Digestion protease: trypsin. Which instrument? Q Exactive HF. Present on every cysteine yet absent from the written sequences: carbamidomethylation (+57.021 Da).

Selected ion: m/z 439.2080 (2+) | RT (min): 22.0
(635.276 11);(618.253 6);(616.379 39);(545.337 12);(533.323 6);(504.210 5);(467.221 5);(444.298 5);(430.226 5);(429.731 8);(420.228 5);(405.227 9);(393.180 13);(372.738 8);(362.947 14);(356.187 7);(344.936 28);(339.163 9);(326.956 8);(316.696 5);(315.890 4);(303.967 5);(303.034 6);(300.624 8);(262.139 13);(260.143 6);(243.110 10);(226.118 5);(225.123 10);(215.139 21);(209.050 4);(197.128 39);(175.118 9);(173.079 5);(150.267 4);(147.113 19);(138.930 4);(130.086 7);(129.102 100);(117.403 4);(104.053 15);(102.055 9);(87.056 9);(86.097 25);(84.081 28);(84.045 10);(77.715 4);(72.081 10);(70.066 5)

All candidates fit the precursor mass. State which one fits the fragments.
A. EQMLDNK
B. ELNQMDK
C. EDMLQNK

Option B, ELNQMDK. The b and y ion matches total 1 for A, 4 for B and 1 for C.

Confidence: 98%
Peak assignments: immonium E-18 84.05, immonium K-17 84.08, immonium L/I 86.10, immonium N 87.06, a1 102.06, immonium M 104.05, y1-18 129.10, y1-17 130.09, y1 147.11, a2 215.14, b2-18 225.12, y2 262.14, b3-18 339.16, y3 393.18, b4-18 467.22, y4-17 504.21, y5-17 618.25, y5 635.28